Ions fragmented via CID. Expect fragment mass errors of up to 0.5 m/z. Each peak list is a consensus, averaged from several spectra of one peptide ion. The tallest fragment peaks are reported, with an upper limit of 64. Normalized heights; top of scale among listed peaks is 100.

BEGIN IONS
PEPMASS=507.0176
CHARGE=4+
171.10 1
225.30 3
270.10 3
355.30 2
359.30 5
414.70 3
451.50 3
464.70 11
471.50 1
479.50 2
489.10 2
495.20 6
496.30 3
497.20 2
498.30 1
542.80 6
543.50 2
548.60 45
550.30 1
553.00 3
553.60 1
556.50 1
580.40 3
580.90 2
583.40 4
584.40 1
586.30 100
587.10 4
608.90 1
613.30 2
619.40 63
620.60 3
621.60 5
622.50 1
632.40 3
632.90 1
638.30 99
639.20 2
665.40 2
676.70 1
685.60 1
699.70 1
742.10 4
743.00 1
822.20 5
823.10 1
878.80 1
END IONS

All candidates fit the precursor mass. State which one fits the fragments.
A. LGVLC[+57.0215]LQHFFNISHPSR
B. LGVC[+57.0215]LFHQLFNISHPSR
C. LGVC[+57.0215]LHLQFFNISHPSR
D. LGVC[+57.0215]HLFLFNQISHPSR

LGVLC[+57.0215]LQHFFNISHPSR, listed as A.

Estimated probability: 0.99
Assignments: 359.30 is y3 +PSR | 583.40 is y5 +SH | 479.50 is y8 2+ +FNI | 553.00 is y9 2+ +F | 621.60 is y10 2+ +H | 414.70 is y10 3+ | 742.10 is y12 2+ +LQ | 495.20 is y12 3+ | 822.20 is y13 2+ +C[+57.0215] | 548.60 is y13 3+ | 586.30 is y14 3+ +L | 619.40 is y15 3+ +V | 638.30 is y16 3+ +G | 270.10 is b3 +LGV | 584.40 is y5 isotope